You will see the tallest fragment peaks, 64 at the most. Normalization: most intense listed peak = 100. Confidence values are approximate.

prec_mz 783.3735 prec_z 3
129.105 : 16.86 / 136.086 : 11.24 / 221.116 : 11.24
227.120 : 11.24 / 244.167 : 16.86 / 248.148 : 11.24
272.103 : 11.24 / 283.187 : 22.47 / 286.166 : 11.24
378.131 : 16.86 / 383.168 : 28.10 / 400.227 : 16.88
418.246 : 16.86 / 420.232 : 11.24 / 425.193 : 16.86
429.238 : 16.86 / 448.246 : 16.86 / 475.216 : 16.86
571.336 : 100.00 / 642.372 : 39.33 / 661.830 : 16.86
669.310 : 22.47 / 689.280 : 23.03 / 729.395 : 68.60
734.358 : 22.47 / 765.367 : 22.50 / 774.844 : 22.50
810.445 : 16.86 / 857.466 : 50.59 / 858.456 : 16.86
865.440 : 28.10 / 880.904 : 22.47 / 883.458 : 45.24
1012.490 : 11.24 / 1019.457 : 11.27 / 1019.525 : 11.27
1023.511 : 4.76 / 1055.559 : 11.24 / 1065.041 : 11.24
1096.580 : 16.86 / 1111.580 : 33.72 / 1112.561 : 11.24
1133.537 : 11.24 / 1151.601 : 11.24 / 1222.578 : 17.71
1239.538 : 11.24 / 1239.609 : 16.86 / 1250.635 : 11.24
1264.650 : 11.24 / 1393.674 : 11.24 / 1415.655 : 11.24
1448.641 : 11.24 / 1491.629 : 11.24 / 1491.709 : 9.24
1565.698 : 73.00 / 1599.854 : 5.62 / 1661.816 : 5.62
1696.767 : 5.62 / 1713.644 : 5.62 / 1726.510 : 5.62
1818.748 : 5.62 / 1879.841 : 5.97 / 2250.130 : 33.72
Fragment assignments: 286.17 is y4++; 420.23 is y7-H2O++; 429.24 is y7++; 571.34 is y4; 642.37 is y5; 669.31 is y12++; 729.40 is y6; 857.47 is y7; 865.44 is b10-H2O; 883.46 is b10; 1019.46 is y19++; 1111.58 is y11-H3PO4; 1239.61 is y12-H3PO4; 1393.67 is b16-H3PO4; 1448.64 is y13-NH3; 1491.63 is b16
Best match: GPGVSEGSLVQQGS[Phospho]GAQSAPIWR
Confidence: probable
Molecular formula: C97H155N30O36P; Calculated monoisotopic mass: 2347.0958 Da; Neutral mass: 2347.099 Da; Order not shown by the fragments: G1-V4, S5-V10, Q12-A16, P20-R23

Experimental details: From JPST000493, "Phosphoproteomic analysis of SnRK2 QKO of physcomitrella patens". Experimental condition: organism: Physcomitrella patens. Digest: trypsin. For these measurements the instrument was TripleTOF 5600.